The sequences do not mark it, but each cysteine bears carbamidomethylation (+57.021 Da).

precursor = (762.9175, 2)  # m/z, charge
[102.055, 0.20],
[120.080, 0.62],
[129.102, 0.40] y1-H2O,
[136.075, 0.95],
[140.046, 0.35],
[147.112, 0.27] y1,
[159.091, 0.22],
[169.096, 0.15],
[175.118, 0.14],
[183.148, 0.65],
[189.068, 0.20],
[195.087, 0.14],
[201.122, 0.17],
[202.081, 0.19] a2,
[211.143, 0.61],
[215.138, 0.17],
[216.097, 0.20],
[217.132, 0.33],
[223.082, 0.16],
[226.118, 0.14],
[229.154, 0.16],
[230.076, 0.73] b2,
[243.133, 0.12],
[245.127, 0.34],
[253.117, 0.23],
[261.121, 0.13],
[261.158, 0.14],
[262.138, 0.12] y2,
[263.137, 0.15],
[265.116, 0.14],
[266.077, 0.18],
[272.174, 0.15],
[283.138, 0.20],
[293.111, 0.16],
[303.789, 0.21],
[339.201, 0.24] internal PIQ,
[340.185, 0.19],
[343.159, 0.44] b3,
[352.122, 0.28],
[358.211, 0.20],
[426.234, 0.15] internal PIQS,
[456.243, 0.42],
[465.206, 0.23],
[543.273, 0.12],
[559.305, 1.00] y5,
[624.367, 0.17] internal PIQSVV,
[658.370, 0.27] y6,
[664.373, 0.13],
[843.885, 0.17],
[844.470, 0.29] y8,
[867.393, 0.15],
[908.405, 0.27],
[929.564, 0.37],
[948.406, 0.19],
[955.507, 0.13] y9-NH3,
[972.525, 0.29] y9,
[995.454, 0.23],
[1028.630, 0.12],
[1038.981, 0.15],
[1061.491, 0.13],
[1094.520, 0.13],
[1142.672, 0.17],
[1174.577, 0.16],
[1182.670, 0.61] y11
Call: NDLPIQSVVPSLDK
How sure: 99%
Lower-ranked matches: none
Molecular formula: C67H113N17O23
Theoretical neutral mass: 1523.8195 Da
Matched intensity: 32%
Bonds covered: 8 of 13
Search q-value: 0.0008
Order not shown by the fragments: N1-D2, P4-I5, S7-V8, P10-L12

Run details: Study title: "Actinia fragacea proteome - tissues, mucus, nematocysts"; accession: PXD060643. Species: Actinia fragacea. Sample conditions: extract: SDT buffer protein extract, trypsin digest. Proteins were proteolysed with trypsin. Note that the data were acquired on Q Exactive HF with HCD fragmentation.